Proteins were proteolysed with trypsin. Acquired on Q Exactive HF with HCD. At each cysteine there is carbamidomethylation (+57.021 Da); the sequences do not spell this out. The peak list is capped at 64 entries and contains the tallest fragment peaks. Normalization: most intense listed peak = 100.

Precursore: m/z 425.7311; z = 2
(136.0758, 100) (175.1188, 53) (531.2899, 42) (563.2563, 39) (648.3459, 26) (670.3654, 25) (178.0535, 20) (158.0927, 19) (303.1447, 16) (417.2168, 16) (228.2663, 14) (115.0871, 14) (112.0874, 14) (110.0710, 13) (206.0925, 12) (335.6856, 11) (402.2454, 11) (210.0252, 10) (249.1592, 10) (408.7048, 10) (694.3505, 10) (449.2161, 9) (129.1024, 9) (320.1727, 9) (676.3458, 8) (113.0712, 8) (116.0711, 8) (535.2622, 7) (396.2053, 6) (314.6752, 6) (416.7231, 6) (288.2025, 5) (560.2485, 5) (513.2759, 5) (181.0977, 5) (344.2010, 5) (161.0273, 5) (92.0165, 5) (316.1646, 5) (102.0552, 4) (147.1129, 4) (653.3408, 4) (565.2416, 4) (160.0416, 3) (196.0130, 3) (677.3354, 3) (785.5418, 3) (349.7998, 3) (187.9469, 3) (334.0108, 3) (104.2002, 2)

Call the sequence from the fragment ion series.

Precursor neutral mass is 849.448 Da (m/z 425.7311, charge state 2+).

y ladder, read from the C-terminal end, beginning with water plus a proton (19.018):
y1 175.1188: +156.1010 = R
y2 288.2025: +113.0837 = L/I
y? 402.2454: +114.0429 = tentatively N, or G + G
y? 531.2899: +129.0445 = E
End of the y ladder to MH+: 319.17 = a gap that may be R + Y (this step gives no order)

From a start of one proton (1.007), the b ions read from the N-terminal end:
b2 320.1727: +319.1654 = a gap that may be R + Y (this step gives no order)
b3 449.2161: +129.0434 = E
b? 563.2563: +114.0402 = tentatively N, or G + G
b? 676.3458: +113.0895 = L/I
From the last b ion up to MH+ less water: 156.10 = R

These singly charged ions give only part of the sequence: <319.1654>E<114.0402>LR. L stands for leucine or isoleucine, which have the same mass.

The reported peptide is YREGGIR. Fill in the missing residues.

Gap 319.1654 -> YR (319.164)
Gap 114.0402 -> GG (114.043)
The peptide's calculated mass is 849.446 Da.

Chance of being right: 95%
Ion assignments: [(136.08, "Imm-Y"), (175.12, "y1"), (531.29, "y5"), (563.26, "b5"), (648.35, "a6"), (670.37, "y6-NH3"), (158.09, "y1-NH3"), (303.14, "b2-NH3"), (417.22, "prec-NH3^2"), (112.09, "Imm-R-NH3"), (335.69, "y6-NH3^2"), (402.25, "y4"), (449.22, "b3"), (320.17, "b2"), (676.35, "b6"), (535.26, "a5"), (416.72, "prec-H2O^2"), (288.20, "y2"), (513.28, "y5-H2O"), (344.20, "y6^2"), (102.06, "Imm-E")]